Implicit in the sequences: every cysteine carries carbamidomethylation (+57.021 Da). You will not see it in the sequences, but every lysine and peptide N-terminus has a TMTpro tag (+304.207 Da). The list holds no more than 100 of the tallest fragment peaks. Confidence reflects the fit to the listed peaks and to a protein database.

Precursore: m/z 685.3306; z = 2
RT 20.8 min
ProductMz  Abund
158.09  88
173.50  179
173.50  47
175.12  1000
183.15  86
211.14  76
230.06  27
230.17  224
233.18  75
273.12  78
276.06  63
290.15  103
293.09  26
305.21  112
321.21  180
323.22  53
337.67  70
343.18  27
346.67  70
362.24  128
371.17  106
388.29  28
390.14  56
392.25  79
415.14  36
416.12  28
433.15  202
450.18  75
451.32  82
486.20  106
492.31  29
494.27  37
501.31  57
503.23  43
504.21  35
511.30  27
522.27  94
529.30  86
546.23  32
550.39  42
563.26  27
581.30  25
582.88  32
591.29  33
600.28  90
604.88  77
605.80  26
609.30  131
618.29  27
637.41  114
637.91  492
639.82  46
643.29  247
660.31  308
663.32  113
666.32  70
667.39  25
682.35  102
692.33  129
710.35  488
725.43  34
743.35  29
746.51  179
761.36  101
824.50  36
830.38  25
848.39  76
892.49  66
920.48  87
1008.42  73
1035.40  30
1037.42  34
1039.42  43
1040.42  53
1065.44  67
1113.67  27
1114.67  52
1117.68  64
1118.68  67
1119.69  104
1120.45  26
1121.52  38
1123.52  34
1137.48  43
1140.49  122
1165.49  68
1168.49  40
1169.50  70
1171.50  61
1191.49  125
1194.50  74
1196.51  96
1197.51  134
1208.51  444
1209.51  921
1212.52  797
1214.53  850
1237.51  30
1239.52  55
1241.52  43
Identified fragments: 158.09 y1-17, 175.12 y1, 273.12 y2-17, 290.15 y2, 305.21 whole tag, 362.24 b1, 371.17 int(PLC), 433.15 y3-17, 450.18 y3, 486.20 int(PLCD), 494.27 a2, 522.27 b2, 546.23 y4-17, 563.26 y4, 581.30 a3, 591.29 b3-18, 609.30 b3, 643.29 y5-17, 660.31 y5, 682.35 a4, 692.33 b4-18, 710.35 b4, 743.35 y6-18, 761.36 y6, 830.38 y7-18, 848.39 y7, 892.49 a6, 920.48 b6, 1008.42 y8
Proposed peptide: GCSTPLCDR (very strong)
Elemental formula: C48[13C]7H93N15[15N]2O19S2
Calculated monoisotopic mass: 1368.6451 Da
Bond coverage: 8 of 8
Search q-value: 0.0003
Protein's organism: Rattus norvegicus

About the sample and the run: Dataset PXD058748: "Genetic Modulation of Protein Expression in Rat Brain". Sample: Rattus norvegicus. Conditions of this sample: material: whole brain. The protease here was trypsin. Tandem mass spectra were obtained on Orbitrap Fusion by means of HCD fragmentation.